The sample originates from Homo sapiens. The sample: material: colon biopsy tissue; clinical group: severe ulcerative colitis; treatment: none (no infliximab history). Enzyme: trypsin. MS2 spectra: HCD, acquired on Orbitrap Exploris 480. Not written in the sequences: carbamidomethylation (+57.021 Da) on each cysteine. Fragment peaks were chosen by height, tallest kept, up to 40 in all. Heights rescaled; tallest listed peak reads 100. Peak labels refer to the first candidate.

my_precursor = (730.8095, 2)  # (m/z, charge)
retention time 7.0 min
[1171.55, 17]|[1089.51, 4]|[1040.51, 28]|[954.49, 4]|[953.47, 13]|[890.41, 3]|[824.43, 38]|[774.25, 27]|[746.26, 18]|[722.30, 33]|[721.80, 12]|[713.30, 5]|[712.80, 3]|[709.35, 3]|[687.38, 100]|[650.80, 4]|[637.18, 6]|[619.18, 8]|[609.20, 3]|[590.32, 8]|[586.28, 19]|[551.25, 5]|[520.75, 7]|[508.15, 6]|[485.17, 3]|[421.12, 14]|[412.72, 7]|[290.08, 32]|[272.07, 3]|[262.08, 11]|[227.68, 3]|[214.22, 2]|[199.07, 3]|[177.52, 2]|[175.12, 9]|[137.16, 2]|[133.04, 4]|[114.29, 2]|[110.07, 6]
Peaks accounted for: 175.12 y1, 590.32 y5, 687.38 y6, 824.43 y7, 412.72 y7++, 953.47 y8, 1040.51 y9, 520.75 y9++, 1171.55 y10, 586.28 y10++, 650.80 y11++, 290.08 b2, 421.12 b3, 508.15 b4, 774.25 b6, 272.07 b2-H2O, 619.18 b5-H2O, 133.04 a1, 262.08 a2, 746.26 a6, 721.80 p-H2O++, 722.30 p-NH3++, 110.07 imm(H)
Likeliest peptide: CEMSEHPSQTVR
Posterior probability: 90%
Molecular formula: C57H93N19O22S2; Calculated mass: 1459.6184 Da; Backbone bonds with an ion: 8 of 11; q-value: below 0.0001; Taxon: Homo sapiens; Order taken from the database: S8-V11